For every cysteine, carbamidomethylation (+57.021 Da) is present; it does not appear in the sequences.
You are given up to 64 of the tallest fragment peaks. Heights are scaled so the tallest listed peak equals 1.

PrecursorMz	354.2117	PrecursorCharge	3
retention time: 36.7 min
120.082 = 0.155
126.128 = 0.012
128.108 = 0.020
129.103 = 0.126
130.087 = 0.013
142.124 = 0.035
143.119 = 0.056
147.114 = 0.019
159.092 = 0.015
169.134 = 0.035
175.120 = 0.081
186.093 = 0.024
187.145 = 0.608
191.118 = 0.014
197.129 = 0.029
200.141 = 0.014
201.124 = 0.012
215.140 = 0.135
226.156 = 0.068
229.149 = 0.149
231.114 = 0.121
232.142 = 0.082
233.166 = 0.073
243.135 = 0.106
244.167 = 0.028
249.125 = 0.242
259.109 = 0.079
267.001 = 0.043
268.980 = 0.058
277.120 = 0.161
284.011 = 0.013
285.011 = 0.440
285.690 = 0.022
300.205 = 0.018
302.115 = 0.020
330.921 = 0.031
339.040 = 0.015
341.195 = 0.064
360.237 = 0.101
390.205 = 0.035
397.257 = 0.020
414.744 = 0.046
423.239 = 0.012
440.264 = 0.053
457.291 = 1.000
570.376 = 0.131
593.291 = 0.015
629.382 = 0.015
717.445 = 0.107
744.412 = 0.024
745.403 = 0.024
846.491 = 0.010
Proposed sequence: TLEFIPKGR
Estimated confidence: confident, 99%
Modified residues: none
Mass error: +5.3 ppm
Matched intensity: 70%
Bond coverage: 7 of 8
From protein: Histone-lysine N-methyltransferase SETMAR (SETMAR, Q53H47)
Protein positions: 155-163
Measured neutral mass: 1059.613 Da
Fragment ions:
120.082 = 0.155 "F immonium"
126.128 = 0.012 "?"
128.108 = 0.020 "?"
129.103 = 0.126 "?"
130.087 = 0.013 "?"
142.124 = 0.035 "?"
143.119 = 0.056 "?"
147.114 = 0.019 "?"
159.092 = 0.015 "?"
169.134 = 0.035 "?"
175.120 = 0.081 "y1"
186.093 = 0.024 "?"
187.145 = 0.608 "a2"
191.118 = 0.014 "?"
197.129 = 0.029 "b2-H2O"
200.141 = 0.014 "?"
201.124 = 0.012 "?"
215.140 = 0.135 "b2"
226.156 = 0.068 "internal PK"
229.149 = 0.149 "y4^2+"
231.114 = 0.121 "?"
232.142 = 0.082 "y2"
233.166 = 0.073 "?"
243.135 = 0.106 "internal LE"
244.167 = 0.028 "?"
249.125 = 0.242 "internal EF-CO"
259.109 = 0.079 "internal EF-H2O"
267.001 = 0.043 "?"
268.980 = 0.058 "?"
277.120 = 0.161 "internal EF"
284.011 = 0.013 "?"
285.011 = 0.440 "?"
285.690 = 0.022 "y5^2+"
300.205 = 0.018 "?"
302.115 = 0.020 "?"
330.921 = 0.031 "?"
339.040 = 0.015 "?"
341.195 = 0.064 "?"
360.237 = 0.101 "y3"
390.205 = 0.035 "internal LEF"
397.257 = 0.020 "?"
414.744 = 0.046 "y7-H2O^2+"
423.239 = 0.012 "?"
440.264 = 0.053 "y4-NH3"
457.291 = 1.000 "y4"
570.376 = 0.131 "y5"
593.291 = 0.015 "?"
629.382 = 0.015 "?"
717.445 = 0.107 "y6"
744.412 = 0.024 "?"
745.403 = 0.024 "?"
846.491 = 0.010 "y7"

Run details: Sample organism: Homo sapiens. The digestion used trypsin. Ions fragmented via HCD.